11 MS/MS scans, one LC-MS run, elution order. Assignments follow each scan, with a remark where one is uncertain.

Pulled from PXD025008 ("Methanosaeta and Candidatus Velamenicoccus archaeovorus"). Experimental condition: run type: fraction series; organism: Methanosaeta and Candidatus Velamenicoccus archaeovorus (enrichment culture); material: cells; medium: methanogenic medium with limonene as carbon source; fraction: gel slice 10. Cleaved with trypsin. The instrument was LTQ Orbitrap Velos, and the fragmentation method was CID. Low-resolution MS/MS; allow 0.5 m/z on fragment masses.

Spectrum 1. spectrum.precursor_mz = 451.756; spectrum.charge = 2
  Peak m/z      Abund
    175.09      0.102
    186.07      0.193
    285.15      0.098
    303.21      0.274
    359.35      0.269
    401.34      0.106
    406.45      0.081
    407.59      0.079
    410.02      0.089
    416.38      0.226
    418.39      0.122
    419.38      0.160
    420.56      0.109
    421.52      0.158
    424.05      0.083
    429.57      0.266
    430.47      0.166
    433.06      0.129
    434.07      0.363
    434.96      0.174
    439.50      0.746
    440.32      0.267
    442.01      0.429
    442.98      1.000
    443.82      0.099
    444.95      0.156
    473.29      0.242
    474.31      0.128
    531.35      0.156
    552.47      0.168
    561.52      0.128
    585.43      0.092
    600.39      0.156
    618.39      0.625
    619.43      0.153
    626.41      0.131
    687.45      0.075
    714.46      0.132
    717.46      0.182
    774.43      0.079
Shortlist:
- ANVSLDRK 0.99
Fragment ions:
186.07 b2
285.15 b3
303.21 y2
359.35 y6++
416.38 y7++
418.39 y3
442.98 p-H2O++
531.35 y4
600.39 b6 or y5-H2O
618.39 y5
619.43 y5 isotope
717.46 y6

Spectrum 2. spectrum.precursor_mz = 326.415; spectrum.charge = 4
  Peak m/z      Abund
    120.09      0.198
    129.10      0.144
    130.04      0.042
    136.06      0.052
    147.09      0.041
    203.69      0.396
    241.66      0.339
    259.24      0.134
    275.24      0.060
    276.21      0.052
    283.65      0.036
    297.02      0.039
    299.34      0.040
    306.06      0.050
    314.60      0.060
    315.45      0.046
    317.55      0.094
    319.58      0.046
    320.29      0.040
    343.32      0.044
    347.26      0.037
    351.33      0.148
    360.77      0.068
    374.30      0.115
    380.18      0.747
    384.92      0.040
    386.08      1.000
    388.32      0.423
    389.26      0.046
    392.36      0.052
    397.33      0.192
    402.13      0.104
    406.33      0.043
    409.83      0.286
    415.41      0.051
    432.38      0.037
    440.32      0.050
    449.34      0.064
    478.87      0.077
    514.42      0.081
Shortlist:
- FKAYEEEMKK 0.99
Fragment ions:
120.09 immonium F
129.10 y1-H2O
136.06 immonium Y
147.09 y1
203.69 y3++
275.24 y2
320.29 b5++
347.26 b3
386.08 y9+++
388.32 y3-H2O or y6-H2O++
397.33 y6++
406.33 y3
449.34 b7++
478.87 y7++
514.42 y8++

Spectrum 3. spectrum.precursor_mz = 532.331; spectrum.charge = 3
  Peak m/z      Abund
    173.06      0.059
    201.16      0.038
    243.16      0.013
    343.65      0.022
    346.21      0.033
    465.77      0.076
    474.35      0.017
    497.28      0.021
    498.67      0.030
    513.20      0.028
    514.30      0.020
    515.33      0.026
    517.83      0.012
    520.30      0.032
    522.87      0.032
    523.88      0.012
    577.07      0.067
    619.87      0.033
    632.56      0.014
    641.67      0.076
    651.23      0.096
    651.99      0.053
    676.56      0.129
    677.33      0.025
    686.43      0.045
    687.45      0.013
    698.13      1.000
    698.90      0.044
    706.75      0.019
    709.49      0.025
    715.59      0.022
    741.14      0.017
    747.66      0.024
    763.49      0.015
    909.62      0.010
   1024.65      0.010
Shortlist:
- TVLEKPIKPDTLLK 0.99
Fragment ions:
173.06 a2
201.16 b2
343.65 y6++
465.77 y12+++
474.35 y4
577.07 y10++
641.67 y11++
651.23 b6-NH3
686.43 y6
687.45 y6 isotope
698.13 y12++
747.66 y13++
909.62 b8
1024.65 y9

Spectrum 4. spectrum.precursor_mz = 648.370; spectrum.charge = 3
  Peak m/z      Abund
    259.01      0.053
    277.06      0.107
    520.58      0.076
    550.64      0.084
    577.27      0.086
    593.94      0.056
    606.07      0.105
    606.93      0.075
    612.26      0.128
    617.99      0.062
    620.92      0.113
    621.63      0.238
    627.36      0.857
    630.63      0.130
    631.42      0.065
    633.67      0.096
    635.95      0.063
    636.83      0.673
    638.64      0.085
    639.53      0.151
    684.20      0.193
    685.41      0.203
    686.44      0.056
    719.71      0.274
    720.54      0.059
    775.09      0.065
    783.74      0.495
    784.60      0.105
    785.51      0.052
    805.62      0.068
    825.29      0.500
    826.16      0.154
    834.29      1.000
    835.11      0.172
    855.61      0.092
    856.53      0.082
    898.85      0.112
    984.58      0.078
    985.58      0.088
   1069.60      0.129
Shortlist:
- M(+15.99)ETQATLILIKPDGLKR 0.99
Fragment ions:
259.01 b2-H2O
277.06 b2
520.58 y9++
577.27 b5
620.92 b11-H2O++
633.67 y11++
684.20 y12++
685.41 y6
686.44 y6 isotope
719.71 y13++
783.74 y14++
825.29 y15-H2O++
834.29 y15++
898.85 y16++

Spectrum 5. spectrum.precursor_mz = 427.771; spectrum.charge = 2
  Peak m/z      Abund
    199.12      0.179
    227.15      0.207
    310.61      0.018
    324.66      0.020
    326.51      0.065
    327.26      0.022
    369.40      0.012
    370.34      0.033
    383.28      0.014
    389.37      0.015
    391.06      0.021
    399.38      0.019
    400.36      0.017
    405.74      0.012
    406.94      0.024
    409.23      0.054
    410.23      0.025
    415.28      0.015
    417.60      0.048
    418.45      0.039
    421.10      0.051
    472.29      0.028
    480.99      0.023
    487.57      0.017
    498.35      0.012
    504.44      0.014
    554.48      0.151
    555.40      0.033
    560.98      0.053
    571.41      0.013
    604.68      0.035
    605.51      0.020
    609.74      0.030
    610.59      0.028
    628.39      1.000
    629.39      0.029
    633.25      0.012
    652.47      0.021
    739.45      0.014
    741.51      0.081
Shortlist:
- ILGVDLPK 0.99
Fragment ions:
199.12 a2
227.15 b2
472.29 y4
554.48 y5-NH3
555.40 y5-NH3 isotope
628.39 y6
629.39 y6 isotope
741.51 y7

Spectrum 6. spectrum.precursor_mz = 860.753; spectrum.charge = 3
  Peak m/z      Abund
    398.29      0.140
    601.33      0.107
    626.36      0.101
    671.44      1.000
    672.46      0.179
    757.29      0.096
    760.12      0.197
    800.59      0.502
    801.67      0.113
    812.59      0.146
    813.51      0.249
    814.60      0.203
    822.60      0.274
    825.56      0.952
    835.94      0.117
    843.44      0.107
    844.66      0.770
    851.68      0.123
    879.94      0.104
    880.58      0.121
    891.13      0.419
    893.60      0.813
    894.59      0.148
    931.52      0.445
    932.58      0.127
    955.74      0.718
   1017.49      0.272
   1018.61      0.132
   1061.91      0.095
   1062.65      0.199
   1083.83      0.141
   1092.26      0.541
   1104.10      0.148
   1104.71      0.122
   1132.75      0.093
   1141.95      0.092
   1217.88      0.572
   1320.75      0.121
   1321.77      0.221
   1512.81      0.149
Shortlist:
- VAQVPQQAAPAAEEQMMEPAENLK 0.90
Fragment ions:
398.29 b4
671.44 y6
672.46 y6 isotope
760.12 b15++
800.59 y7
801.67 y7 isotope
822.60 b8
825.56 b16++
844.66 y15++
879.94 y16++
891.13 b17++
893.60 b9
894.59 b9 isotope
931.52 y8
932.58 y8 isotope
955.74 b18++
1062.65 y9
1092.26 y20++
1104.10 b21++
1132.75 b12
1141.95 y21++
1217.88 b23++

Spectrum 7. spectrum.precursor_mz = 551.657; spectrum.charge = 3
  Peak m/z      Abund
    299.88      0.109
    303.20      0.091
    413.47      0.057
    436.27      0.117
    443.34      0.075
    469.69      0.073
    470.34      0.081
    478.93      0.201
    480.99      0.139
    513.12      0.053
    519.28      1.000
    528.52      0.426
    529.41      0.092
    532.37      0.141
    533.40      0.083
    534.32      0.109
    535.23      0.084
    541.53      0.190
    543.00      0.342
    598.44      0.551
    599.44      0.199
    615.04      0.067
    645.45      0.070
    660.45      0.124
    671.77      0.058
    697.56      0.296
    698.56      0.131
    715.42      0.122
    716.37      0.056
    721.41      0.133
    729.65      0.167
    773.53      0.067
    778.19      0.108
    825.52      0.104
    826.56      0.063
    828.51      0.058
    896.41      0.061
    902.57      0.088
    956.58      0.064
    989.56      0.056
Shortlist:
- KAGETVEIQVPAGILK 0.90
Fragment ions:
299.88 y6++
478.93 b9++
519.28 b10-H2O++
528.52 b10++
534.32 y10++
598.44 y6
599.44 y6 isotope
697.56 y7 or b14++
715.42 b7
716.37 b7 isotope
825.52 y8
826.56 y8 isotope
828.51 b8
956.58 b9

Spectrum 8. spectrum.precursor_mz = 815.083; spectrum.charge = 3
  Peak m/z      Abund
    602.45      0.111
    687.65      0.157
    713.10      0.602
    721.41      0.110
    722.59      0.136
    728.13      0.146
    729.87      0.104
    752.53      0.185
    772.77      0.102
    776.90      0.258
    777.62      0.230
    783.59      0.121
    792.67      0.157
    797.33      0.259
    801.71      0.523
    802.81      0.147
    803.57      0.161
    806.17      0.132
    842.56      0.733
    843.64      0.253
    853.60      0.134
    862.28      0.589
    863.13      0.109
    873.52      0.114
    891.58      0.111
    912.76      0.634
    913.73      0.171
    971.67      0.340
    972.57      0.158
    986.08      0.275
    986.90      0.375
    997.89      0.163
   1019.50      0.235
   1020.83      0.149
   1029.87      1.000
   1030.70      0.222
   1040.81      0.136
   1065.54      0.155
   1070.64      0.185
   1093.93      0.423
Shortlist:
- AGEGASFTGLKPAGEVEPIVAEADK 0.90
Fragment ions:
687.65 b15++
713.10 y14++
721.41 b8
776.90 y15++
801.71 b17++
842.56 y8
843.64 y8 isotope
862.28 y17++
873.52 b10-H2O
891.58 b10
912.76 y18++
971.67 y9
972.57 y9 isotope
986.08 y19++
1019.50 b11
1029.87 y20++
1070.64 y10
1093.93 y22++

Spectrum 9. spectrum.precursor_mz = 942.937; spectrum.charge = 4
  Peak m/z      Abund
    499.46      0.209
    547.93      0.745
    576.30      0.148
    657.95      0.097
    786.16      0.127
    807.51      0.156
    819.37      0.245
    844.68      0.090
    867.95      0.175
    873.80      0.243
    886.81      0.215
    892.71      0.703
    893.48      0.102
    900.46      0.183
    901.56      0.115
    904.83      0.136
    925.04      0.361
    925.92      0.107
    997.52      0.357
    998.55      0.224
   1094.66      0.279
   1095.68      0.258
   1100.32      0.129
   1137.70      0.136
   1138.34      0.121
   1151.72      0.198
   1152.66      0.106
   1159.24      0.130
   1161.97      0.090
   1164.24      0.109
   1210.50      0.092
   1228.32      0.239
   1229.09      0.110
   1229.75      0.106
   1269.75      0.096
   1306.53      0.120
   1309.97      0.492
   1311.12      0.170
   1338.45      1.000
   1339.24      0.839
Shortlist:
- FM(+15.99)ELLEEIHGSGRPGEGQGPMGEYGPPPSEDLPSR 0.55
- FMELLEEIHGSGRPGEGQGPM(+15.99)GEYGPPPSEDLPSR 0.35
The doubt is over which residue is modified.
Fragment ions for the leading candidate:
499.46 y9++
547.93 y10++
576.30 y11++
657.95 y12++
819.37 b23+++
873.80 b24+++
892.71 b25+++
900.46 y8
901.56 y8 isotope
925.04 b26+++
997.52 y9
998.55 y9 isotope
1094.66 y10
1137.70 b32+++
1151.72 y11
1152.66 y11 isotope
1159.24 y33+++
1228.32 b23++
1306.53 y26++
1309.97 b24++
1338.45 b25++

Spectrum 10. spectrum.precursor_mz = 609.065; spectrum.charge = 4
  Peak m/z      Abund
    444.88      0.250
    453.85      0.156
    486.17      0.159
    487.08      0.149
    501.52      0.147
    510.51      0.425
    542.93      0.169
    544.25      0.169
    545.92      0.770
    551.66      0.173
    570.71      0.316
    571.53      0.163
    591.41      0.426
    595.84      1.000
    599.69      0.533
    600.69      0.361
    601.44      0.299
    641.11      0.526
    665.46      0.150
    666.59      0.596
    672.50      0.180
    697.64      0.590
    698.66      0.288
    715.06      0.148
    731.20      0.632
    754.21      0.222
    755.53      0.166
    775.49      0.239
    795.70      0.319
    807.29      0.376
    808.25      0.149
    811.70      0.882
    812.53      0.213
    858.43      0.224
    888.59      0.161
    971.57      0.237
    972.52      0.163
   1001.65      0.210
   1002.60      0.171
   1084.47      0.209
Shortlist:
- EFHLESTEELQALQGAGVHPLK 0.90
Fragment ions:
453.85 y9++
510.51 y10++
545.92 y11++
551.66 b9++
666.59 y13++
672.50 b11++
731.20 y14++
755.53 b13-H2O++
795.70 y15++
888.59 y9-H2O
1001.65 y10-H2O or y19-H2O++
1084.47 b9-H2O

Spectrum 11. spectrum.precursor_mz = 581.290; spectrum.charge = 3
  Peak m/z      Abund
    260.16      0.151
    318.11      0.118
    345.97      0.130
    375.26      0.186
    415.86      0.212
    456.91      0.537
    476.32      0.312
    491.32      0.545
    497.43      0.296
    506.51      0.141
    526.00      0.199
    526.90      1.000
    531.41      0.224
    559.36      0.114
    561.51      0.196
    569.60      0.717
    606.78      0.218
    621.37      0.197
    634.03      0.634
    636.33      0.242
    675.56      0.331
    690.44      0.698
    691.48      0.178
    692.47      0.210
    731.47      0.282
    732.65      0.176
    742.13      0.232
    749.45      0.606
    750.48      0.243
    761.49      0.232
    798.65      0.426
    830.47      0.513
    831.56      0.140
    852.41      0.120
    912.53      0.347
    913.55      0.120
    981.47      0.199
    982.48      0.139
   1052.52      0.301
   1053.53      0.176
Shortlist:
- IM(+15.99)DFLSEEAITTDLK 0.99
Fragment ions:
260.16 y2
345.97 y6++
375.26 y3
476.32 y4
491.32 b8++
526.90 b9++
559.36 y5-H2O
634.03 b11++
636.33 b5
690.44 y6
691.48 y6 isotope
742.13 b13++
761.49 y7
798.65 b14++
852.41 b7
981.47 b8
982.48 b8 isotope
1052.52 b9
1053.53 b9 isotope